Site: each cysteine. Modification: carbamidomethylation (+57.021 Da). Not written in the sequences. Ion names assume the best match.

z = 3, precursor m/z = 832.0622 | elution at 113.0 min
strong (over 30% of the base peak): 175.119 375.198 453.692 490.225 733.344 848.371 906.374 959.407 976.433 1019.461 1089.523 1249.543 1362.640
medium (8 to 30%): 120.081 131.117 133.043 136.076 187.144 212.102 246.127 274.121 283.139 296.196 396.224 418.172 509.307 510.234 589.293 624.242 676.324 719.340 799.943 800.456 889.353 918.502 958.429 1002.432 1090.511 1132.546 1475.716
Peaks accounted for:
| m/z | ion |
|---|---|
| 175.119 | y1+ +R |
| 375.198 | y3+ +AE |
| 490.225 | y4+ +D |
| 589.293 | y5+ +V |
| 676.324 | y6+ +S |
| 733.344 | y7+ +G |
| 848.371 | y8+ +D |
| 976.433 | y9+ +Q |
| 1089.523 | y10+ +I |
| 1249.543 | y11+ +C |
| 1362.640 | y12+ +L |
| 1475.716 | y13+ +I |
| 624.242 | b5+ |
| 906.374 | b8+ +PNA |
| 1019.461 | b9+ +I |
| 1132.546 | b10+ +I |
| 958.429 | y9-H2O+ |
| 959.407 | y9-NH3+ |
| 889.353 | b8-NH3+ |
| 1002.432 | b9-NH3+ |
| 212.102 | internal-NP |
| 246.127 | internal-LC-CO |
| 274.121 | internal-LC |
| 283.139 | internal-PNA |
| 396.224 | internal-PNAI |
| 509.307 | internal-PNAII |
| 133.043 | imm(C(cam)) |
| 136.076 | imm(Y) |
Candidates:
  AYM(+15.99)QNPNAIILCIQDGSVDAER: 0.99
Formula: C104H168N30O37S2; Precursor mass error: +0.8 ppm; Measured neutral mass: 2493.165 Da; Order taken from the database: A1-N5, P6-A8, A20-E21

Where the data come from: The sample was prepared from Mus musculus. Sample conditions: genotype: wild type; material: forebrain; extract: integral membrane fraction (carbonate-extracted); time: adult. Digestion protease: trypsin.